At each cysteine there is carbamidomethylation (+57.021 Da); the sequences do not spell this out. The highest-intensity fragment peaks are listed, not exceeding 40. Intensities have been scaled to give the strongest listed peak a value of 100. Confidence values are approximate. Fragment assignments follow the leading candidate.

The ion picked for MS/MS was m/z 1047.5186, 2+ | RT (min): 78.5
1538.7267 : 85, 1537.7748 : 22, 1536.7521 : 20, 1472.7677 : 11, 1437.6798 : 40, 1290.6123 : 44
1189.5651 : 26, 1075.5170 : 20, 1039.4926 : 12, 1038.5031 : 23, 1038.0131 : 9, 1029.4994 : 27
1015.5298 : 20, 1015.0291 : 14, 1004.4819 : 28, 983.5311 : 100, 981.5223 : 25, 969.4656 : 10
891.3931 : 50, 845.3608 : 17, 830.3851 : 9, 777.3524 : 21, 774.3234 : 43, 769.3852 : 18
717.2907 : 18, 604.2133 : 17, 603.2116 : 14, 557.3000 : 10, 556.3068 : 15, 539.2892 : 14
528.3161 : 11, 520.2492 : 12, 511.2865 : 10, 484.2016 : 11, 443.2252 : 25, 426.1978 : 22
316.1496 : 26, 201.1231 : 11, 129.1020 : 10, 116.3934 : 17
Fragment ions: 520.25 y4, 777.35 y7, 891.39 y8, 1004.48 y9, 1075.52 y10, 1189.57 y11, 1290.61 y12, 1437.68 y13, 1538.73 y14, 201.12 b2, 443.23 b5, 556.31 b6, 129.10 y1-H2O, 426.20 b5-NH3, 539.29 b6-NH3, 528.32 a6, 1038.50 p-H2O^2+
Candidate peptides:
#1 ISAGNITFTNAINGAENCVK (99%)
Molecular formula: C88H144N26O31S
Calculated mass: 2093.0212 Da
Mass error: +0.7 ppm
Neutral mass: 2093.023 Da
Order not shown by the fragments: I1-S2, A3-N5, G14-E16, N17-K20

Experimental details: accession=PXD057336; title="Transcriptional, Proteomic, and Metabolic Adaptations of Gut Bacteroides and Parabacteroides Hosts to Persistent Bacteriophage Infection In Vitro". Proteins were proteolysed with trypsin. Peptides were fragmented with HCD and the spectra were recorded on Orbitrap Exploris 480.